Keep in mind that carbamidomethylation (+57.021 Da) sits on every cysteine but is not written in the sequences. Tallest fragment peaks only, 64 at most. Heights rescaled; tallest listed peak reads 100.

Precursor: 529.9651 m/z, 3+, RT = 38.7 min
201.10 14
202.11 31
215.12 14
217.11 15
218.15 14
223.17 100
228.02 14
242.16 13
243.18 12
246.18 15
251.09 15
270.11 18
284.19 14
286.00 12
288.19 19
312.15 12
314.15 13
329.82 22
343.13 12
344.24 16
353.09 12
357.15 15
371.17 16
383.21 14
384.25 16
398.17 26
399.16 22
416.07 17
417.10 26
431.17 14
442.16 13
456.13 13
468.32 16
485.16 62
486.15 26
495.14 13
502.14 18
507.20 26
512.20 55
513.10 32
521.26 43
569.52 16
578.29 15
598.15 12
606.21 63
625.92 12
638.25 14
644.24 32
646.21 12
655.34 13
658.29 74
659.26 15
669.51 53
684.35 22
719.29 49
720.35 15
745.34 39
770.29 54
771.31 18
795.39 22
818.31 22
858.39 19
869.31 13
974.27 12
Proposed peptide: K(+70.04)TANIGDVIVCTVK
Reliability: good
Also possible: none
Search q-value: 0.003
Protein: Large ribosomal subunit protein uL14 (rplN, P12875)
Residues: 31-44
Protein's organism: Bacillus subtilis
Order taken from the database: K1-A3, I5-G6, C11-T12, V13-K14
Ions assigned:
* 246.18 = y2
* 343.13 = a3
* 353.09 = b3-H2O
* 371.17 = b3
* 485.16 = b4
* 486.15 = b4 M+1
* 507.20 = y4
* 606.21 = y5
* 638.25 = b6-NH3
* 655.34 = b6
* 719.29 = y6
* 720.35 = y6 M+1
* 770.29 = b7
* 771.31 = b7 M+1
* 818.31 = y7
* 869.31 = b8

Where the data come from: Species sampled: Bacillus subtilis subsp. subtilis NCIB 3610 = ATCC 6051 = DSM 10. Recorded for this sample: strain: NCIB 3610; material: pellicle biofilm cells; time: 28 h. Cleaved with trypsin. Fragmentation: HCD. Fragments were measured at unit resolution, so match them within 0.5 m/z.